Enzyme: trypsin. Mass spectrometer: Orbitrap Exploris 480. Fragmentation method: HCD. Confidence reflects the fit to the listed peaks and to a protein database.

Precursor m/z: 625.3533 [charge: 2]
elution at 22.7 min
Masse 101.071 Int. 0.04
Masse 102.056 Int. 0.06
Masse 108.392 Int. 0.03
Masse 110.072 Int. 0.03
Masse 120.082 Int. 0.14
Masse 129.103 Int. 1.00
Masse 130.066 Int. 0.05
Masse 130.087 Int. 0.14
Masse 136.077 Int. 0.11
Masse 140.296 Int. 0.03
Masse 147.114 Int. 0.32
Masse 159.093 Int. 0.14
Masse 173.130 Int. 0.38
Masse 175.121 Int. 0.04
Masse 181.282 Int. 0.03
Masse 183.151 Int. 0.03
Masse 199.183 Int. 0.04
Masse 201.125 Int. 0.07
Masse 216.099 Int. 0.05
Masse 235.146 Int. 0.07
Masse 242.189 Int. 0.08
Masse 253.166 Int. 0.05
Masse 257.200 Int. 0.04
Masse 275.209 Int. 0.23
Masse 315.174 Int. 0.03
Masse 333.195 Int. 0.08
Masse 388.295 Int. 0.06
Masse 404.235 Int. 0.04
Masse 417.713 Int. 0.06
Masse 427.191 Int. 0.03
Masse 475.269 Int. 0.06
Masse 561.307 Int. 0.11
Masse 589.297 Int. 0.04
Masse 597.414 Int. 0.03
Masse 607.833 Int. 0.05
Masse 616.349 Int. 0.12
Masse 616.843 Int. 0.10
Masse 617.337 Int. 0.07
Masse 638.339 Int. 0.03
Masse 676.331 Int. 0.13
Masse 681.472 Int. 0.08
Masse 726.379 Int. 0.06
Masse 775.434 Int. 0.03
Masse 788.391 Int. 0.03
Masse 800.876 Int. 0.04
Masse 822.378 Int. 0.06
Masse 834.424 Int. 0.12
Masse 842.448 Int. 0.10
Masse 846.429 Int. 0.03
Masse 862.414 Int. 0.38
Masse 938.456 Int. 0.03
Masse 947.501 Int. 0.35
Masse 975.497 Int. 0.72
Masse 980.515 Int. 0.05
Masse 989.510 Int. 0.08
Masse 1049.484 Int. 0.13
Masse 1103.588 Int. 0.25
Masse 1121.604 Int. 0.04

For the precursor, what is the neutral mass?
Subtract 1.00728 from the m/z and multiply the result by 2: 1248.692 Da.

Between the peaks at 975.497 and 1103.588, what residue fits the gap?
The difference is 128.091, which corresponds to lysine (K), residue mass 128.095.

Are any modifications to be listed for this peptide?
None to report.

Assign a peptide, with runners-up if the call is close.
LRGMMSWLKK [99%]

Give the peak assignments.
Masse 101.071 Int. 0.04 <unassigned>
Masse 102.056 Int. 0.06 <unassigned>
Masse 108.392 Int. 0.03 <unassigned>
Masse 110.072 Int. 0.03 <unassigned>
Masse 120.082 Int. 0.14 <unassigned>
Masse 129.103 Int. 1.00 <y1-H2O>
Masse 130.066 Int. 0.05 <unassigned>
Masse 130.087 Int. 0.14 <y1-NH3>
Masse 136.077 Int. 0.11 <unassigned>
Masse 140.296 Int. 0.03 <unassigned>
Masse 147.114 Int. 0.32 <y1>
Masse 159.093 Int. 0.14 <W immonium>
Masse 173.130 Int. 0.38 <unassigned>
Masse 175.121 Int. 0.04 <unassigned>
Masse 181.282 Int. 0.03 <unassigned>
Masse 183.151 Int. 0.03 <unassigned>
Masse 199.183 Int. 0.04 <unassigned>
Masse 201.125 Int. 0.07 <unassigned>
Masse 216.099 Int. 0.05 <unassigned>
Masse 235.146 Int. 0.07 <unassigned>
Masse 242.189 Int. 0.08 <internal LK>
Masse 253.166 Int. 0.05 <b2-NH3>
Masse 257.200 Int. 0.04 <y2-H2O>
Masse 275.209 Int. 0.23 <y2>
Masse 315.174 Int. 0.03 <unassigned>
Masse 333.195 Int. 0.08 <unassigned>
Masse 388.295 Int. 0.06 <y3>
Masse 404.235 Int. 0.04 <unassigned>
Masse 417.713 Int. 0.06 <unassigned>
Masse 427.191 Int. 0.03 <unassigned>
Masse 475.269 Int. 0.06 <unassigned>
Masse 561.307 Int. 0.11 <a5>
Masse 589.297 Int. 0.04 <b5>
Masse 597.414 Int. 0.03 <unassigned>
Masse 607.833 Int. 0.05 <unassigned>
Masse 616.349 Int. 0.12 <prec-H2O 2+>
Masse 616.843 Int. 0.10 <prec-NH3 2+>
Masse 617.337 Int. 0.07 <unassigned>
Masse 638.339 Int. 0.03 <unassigned>
Masse 676.331 Int. 0.13 <b6>
Masse 681.472 Int. 0.08 <unassigned>
Masse 726.379 Int. 0.06 <unassigned>
Masse 775.434 Int. 0.03 <unassigned>
Masse 788.391 Int. 0.03 <unassigned>
Masse 800.876 Int. 0.04 <unassigned>
Masse 822.378 Int. 0.06 <unassigned>
Masse 834.424 Int. 0.12 <unassigned>
Masse 842.448 Int. 0.10 <unassigned>
Masse 846.429 Int. 0.03 <unassigned>
Masse 862.414 Int. 0.38 <b7>
Masse 938.456 Int. 0.03 <unassigned>
Masse 947.501 Int. 0.35 <a8>
Masse 975.497 Int. 0.72 <b8>
Masse 980.515 Int. 0.05 <y8>
Masse 989.510 Int. 0.08 <unassigned>
Masse 1049.484 Int. 0.13 <unassigned>
Masse 1103.588 Int. 0.25 <b9>
Masse 1121.604 Int. 0.04 <unassigned>

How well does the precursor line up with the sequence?
Since the calculated m/z is 625.3490, the error works out to +6.8 ppm.

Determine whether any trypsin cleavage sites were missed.
2, on the C-terminal side of R2 and K9.

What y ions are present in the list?
y1, y2, y3 and y8.

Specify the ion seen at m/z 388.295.
The peak at m/z 388.295 is the ion y3, which here means the last 3 residues (LKK), charge 1+.